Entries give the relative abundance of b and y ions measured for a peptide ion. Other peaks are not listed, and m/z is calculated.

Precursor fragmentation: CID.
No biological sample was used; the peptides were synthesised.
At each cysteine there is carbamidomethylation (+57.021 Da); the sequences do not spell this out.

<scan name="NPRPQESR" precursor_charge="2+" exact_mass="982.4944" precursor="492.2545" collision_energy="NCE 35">
<mz>175.119 262.151 368.204 386.707 391.194 405.199 435.233 593.315 616.305 722.358 772.406 809.390</mz>
<relInt>8 87 8 21 2 4 12 6 29 100 4 8</relInt>
<annotation>"y1" "y2" "b3" "y6^2+" "y3" "b7^2+" "y7^2+" "b5" "y5" "b6" "y6" "b7"</annotation>
</scan>

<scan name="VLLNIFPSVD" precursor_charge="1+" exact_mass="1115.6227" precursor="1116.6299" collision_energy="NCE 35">
<mz>417.198 440.287 553.371 564.266 677.350 700.439 791.393 797.492 884.524 904.477 983.592 1017.562</mz>
<relInt>25 4 8 43 7 93 10 10 13 11 100 3</relInt>
<annotation>"y4" "b4" "b5" "y5" "y6" "b6" "y7" "b7" "b8" "y8" "b9" "y9"</annotation>
</scan>

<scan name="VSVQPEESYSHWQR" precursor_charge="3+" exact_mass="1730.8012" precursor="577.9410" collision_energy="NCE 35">
<mz>187.108 286.176 303.178 414.235 482.225 546.747 659.794 715.323 723.823 773.358 816.874</mz>
<relInt>2 1 1 7 2 1 100 14 24 36 22</relInt>
<annotation>"b2" "b3" "y2" "b4" "y7^2+" "y8^2+" "y10^2+" "b12^2+" "y11^2+" "y12^2+" "y13^2+"</annotation>
</scan>

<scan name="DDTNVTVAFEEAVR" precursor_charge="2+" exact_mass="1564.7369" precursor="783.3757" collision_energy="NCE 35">
<mz>274.187 332.109 345.224 446.152 474.267 511.269 545.220 603.310 617.825 646.268 668.349 725.862 745.336 750.378 816.373 821.415 920.484 963.442 1021.531 1092.484 1120.600 1221.527 1234.643 1292.564 1391.633</mz>
<relInt>4 2 5 5 10 2 45 24 1 12 6 1 31 40 15 100 25 8 94 5 9 4 3 6 8</relInt>
<annotation>"y2" "b3" "y3" "b4" "y4" "y9^2+" "b5" "y5" "y11^2+" "b6" "y12^2+" "y13^2+" "b7" "y6" "b8" "y7" "y8" "b9" "y9" "b10" "y10" "b11" "y11" "b12" "b13"</annotation>
</scan>

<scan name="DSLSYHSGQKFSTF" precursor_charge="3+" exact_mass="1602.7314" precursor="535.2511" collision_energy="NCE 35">
<mz>166.086 203.066 267.134 316.150 352.156 403.182 424.183 451.224 488.212 501.234 519.754 601.285 625.794 629.329 644.801 669.310 701.344 703.305 719.833 744.859 757.388 814.409 901.441</mz>
<relInt>6 6 1 3 1 4 1 3 3 2 8 30 5 3 81 2 100 2 28 1 1 1 2</relInt>
<annotation>"y1" "b2" "y2" "b3" "b6^2+" "b4" "b8^2+" "y8^2+" "b9^2+" "y4" "y9^2+" "y10^2+" "b11^2+" "y5" "y11^2+" "b12^2+" "y12^2+" "b6" "b13^2+" "y13^2+" "y6" "y7" "y8"</annotation>
</scan>

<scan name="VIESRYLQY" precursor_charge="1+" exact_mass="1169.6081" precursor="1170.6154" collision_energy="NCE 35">
<mz>585.336 742.388 748.399 829.420 861.483 958.463 989.541</mz>
<relInt>10 3 3 100 6 2 31</relInt>
<annotation>"b5" "y5" "b6" "y6" "b7" "y7" "b8"</annotation>
</scan>

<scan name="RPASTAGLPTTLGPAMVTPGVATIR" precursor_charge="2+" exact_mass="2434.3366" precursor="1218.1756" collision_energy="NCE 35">
<mz>513.278 584.315 616.378 641.337 696.386 713.430 754.421 761.906 814.478 913.547 952.521 1044.587 1053.569 1115.624 1131.120 1140.125 1166.653 1212.677 1223.674 1269.698 1382.782 1391.764 1483.830 1522.805 1584.878 1621.873 1681.931 1722.921 1795.015 1852.036 1923.073 1976.063</mz>
<relInt>4 4 4 12 24 44 36 4 16 12 12 12 12 4 4 12 52 12 16 52 24 16 16 16 4 36 100 76 8 12 16 8</relInt>
<annotation>"b5" "b6" "y6" "b7" "b15^2+" "y7" "b8" "b16^2+" "y8" "y9" "b10" "y10" "b11" "y11" "b24^2+" "y24^2+" "b12" "y12" "b13" "y13" "y14" "b15" "y15" "b16" "y16" "b17" "y17" "b18" "y18" "y19" "y20" "b21"</annotation>
</scan>

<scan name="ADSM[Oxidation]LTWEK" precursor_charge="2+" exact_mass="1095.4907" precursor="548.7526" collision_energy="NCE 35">
<mz>187.071 274.103 276.155 338.687 421.139 455.721 462.235 513.234 534.223 563.282 635.271 676.366 821.350 823.402 910.434 950.392 1025.461</mz>
<relInt>8 4 17 1 12 100 61 13 34 83 21 55 16 14 55 27 4</relInt>
<annotation>"b2" "b3" "y2" "y5^2+" "b4" "y7^2+" "y3" "y8^2+" "b5" "y4" "b6" "y5" "b7" "y6" "y7" "b8" "y8"</annotation>
</scan>

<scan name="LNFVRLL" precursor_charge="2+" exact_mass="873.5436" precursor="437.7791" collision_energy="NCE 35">
<mz>132.102 228.134 245.186 315.690 324.216 372.232 375.203 381.237 401.287 474.271 500.355 630.372 647.424 743.456 761.467</mz>
<relInt>2 47 5 1 6 6 19 4 32 4 40 4 100 8 10</relInt>
<annotation>"y1" "b2" "y2" "b5^2+" "y5^2+" "b6^2+" "b3" "y6^2+" "y3" "b4" "y4" "b5" "y5" "b6" "y6"</annotation>
</scan>

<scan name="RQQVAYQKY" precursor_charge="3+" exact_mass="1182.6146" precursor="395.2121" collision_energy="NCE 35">
<mz>182.081 207.116 256.651 285.167 292.169 301.153 336.671 373.701 386.205 413.226 438.235 501.778 512.294 514.264 583.331 601.298 672.335</mz>
<relInt>15 15 54 8 69 15 23 23 46 54 23 31 100 92 15 77 46</relInt>
<annotation>"y1" "b3^2+" "b4^2+" "b2" "b5^2+" "y4^2+" "y5^2+" "b6^2+" "y6^2+" "b3" "y3" "b8^2+" "b4" "y8^2+" "b5" "y4" "y5"</annotation>
</scan>

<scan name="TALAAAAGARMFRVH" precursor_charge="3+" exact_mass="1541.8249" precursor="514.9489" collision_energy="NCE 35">
<mz>173.092 286.176 357.213 427.746 428.250 487.261 493.266 499.287 522.780 558.315 570.325 593.817 629.335 685.877 689.355 694.385 721.396</mz>
<relInt>6 5 3 2 3 8 1 3 4 11 2 25 35 100 1 2 2</relInt>
<annotation>"b2" "b3" "b4" "b10^2+" "b5" "y8^2+" "b11^2+" "b6" "y9^2+" "y4" "b7" "y11^2+" "y12^2+" "y13^2+" "y5" "b14^2+" "y14^2+"</annotation>
</scan>

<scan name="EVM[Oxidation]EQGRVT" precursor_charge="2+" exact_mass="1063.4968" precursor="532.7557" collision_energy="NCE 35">
<mz>219.134 375.235 376.154 418.700 423.692 432.257 468.234 473.227 505.196 560.315 633.255 689.358 690.276 836.393 846.377</mz>
<relInt>22 19 9 44 6 100 25 59 12 28 6 31 19 12 19</relInt>
<annotation>"y2" "y3" "b3" "y7^2+" "b7^2+" "y4" "y8^2+" "b8^2+" "b4" "y5" "b5" "y6" "b6" "y7" "b7"</annotation>
</scan>

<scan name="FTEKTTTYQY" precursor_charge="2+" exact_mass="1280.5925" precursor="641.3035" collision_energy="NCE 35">
<mz>182.081 249.123 310.140 378.166 473.203 486.737 506.261 550.767 567.769 574.251 607.309 675.298 708.356 776.346 809.404 904.441 972.467 1033.484 1100.526 1134.531</mz>
<relInt>2 8 14 3 14 5 9 100 1 9 5 3 12 7 20 5 43 15 26 1</relInt>
<annotation>"y1" "b2" "y2" "b3" "y3" "b8^2+" "b4" "b9^2+" "y9^2+" "y4" "b5" "y5" "b6" "y6" "b7" "y7" "b8" "y8" "b9" "y9"</annotation>
</scan>